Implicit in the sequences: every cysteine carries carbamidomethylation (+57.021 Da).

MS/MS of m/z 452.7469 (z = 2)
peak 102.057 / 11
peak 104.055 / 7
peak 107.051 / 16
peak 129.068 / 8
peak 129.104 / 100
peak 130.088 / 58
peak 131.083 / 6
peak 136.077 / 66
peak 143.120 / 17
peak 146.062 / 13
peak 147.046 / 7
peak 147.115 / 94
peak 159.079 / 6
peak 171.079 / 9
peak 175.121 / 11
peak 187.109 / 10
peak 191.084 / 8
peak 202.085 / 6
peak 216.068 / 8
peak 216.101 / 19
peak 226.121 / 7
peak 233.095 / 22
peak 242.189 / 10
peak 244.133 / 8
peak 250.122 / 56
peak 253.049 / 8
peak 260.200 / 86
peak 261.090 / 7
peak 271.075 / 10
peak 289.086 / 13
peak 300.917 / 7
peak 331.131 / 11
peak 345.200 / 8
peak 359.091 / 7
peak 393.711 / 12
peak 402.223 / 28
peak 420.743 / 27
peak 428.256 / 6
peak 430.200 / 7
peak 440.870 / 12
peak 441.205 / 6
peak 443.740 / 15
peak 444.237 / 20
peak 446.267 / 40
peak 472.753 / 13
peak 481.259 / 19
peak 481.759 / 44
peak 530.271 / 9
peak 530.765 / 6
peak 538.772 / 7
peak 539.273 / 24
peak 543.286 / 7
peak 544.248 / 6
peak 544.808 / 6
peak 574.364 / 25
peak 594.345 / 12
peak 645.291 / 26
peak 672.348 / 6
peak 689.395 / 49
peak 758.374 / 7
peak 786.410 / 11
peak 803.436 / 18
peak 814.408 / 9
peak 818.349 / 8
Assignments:
* 102.06 = immonium E
* 129.10 = y1-H2O
* 130.09 = y1-NH3
* 147.12 = y1
* 216.10 = b2
* 242.19 = y2-H2O
* 244.13 = int(DK)
* 260.20 = y2
* 331.13 = b3
* 345.20 = y6 2+
* 393.71 = y7-NH3 2+
* 402.22 = y7 2+
* 428.26 = y4-H2O
* 430.20 = int(DKGE)
* 443.74 = prec-H2O 2+
* 444.24 = prec-NH3 2+
* 446.27 = y4
* 574.36 = y5
* 645.29 = b6
* 689.40 = y6
* 758.37 = b7
* 786.41 = y7-NH3
* 803.44 = y7
Likeliest peptide: TNDKGEIK
Conf.: moderate, 70%
Alternative assignments: TNDKGELK (very weak, 30%)
These differ only by I and L, which have the same mass.

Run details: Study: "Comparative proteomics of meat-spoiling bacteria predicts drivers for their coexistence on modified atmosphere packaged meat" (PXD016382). Experimental condition: material: bacterial cells; medium: meat simulation medium; time: exponential growth phase. Protease for the digest: trypsin. The instrument was Q Exactive HF-X, and the fragmentation method was HCD.